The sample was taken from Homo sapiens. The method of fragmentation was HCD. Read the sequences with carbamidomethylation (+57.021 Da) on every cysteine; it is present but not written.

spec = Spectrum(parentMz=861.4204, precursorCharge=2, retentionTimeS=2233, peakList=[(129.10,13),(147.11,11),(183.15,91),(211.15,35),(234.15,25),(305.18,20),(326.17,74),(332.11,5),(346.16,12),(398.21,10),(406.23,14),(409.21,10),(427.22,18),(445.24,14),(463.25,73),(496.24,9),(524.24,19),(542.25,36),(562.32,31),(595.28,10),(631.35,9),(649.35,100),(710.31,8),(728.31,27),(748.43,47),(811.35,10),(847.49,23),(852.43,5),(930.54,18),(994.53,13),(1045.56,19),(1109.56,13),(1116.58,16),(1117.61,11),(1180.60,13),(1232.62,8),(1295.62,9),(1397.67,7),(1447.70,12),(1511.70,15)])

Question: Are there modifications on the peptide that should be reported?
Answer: Yes. What should be reported: oxidation on M8.

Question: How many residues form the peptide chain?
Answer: Peptide length = 17 residues.

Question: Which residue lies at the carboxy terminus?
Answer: Lysine, K.

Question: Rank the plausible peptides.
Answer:
1) PLDTDADM[+15.9949]VVSVGTASK - 0.99

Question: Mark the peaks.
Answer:
ion	m/z
y1	147.11
y2	234.15
y3	305.18
y4	406.23
y5	463.25
y6	562.32
y7	649.35
y8	748.43
y9	847.49
y10	994.53
y11	1109.56
y12	1180.60
y13	1295.62
y15	1511.70
b2	211.15
b3	326.17
b4	427.22
b5	542.25
b7	728.31
y1-H2O	129.10
y5-H2O	445.24
y7-H2O	631.35
y10-CH4SO	930.54
y11-CH4SO	1045.56
y15-CH4SO	1447.70
b4-H2O	409.21
b5-H2O	524.24
b6-H2O	595.28
b8-CH4SO	811.35
a2	183.15
DTD internal	332.11

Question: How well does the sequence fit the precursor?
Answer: The theoretical value, m/z 861.4167, yields a relative error of +4.2 ppm.

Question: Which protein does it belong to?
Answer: Protein-arginine deiminase type-1 (PADI1, Q9ULC6), residues 69 to 85.